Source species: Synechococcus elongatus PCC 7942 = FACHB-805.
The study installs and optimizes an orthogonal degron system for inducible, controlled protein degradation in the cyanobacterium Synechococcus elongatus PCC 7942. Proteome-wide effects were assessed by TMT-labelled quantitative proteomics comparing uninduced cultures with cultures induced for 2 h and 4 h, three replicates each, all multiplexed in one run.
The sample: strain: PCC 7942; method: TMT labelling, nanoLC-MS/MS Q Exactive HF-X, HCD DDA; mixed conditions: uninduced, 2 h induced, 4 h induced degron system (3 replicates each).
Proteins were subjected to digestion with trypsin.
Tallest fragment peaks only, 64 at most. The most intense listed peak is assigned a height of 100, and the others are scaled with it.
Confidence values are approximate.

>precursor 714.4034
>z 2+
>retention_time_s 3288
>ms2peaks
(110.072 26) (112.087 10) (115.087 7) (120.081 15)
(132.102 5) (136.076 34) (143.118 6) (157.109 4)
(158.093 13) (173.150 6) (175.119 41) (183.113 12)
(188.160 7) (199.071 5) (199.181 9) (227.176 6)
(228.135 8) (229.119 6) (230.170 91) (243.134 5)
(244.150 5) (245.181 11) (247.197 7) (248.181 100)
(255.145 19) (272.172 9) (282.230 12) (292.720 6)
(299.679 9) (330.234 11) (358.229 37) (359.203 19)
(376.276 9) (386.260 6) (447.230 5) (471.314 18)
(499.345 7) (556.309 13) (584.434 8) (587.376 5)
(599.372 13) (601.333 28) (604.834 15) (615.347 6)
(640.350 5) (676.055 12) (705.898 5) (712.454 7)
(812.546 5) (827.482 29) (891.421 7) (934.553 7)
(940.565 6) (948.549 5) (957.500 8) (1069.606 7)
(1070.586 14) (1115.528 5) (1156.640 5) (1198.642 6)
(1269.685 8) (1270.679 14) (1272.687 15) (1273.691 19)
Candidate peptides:
* [+229.1629]-QIQLDLESPR, 99%
Calculated mass: 1426.7983 Da | Error: -4.2 ppm | Bond coverage: 9 of 9
Peak identities:
- 112.087: immonium R-NH3
- 157.109: y1-H2O
- 158.093: y1-NH3
- 175.119: y1
- 230.170: tag ion
- 255.145: y2-NH3
- 272.172: y2
- 330.234: a1
- 358.229: b1
- 359.203: y3
- 471.314: b2
- 599.372: b3
- 601.333: y5
- 705.898: precursor-NH3(2+)
- 712.454: b4
- 827.482: b5
- 940.565: b6
- 957.500: y8
- 1069.606: b7
- 1070.586: y9
- 1156.640: b8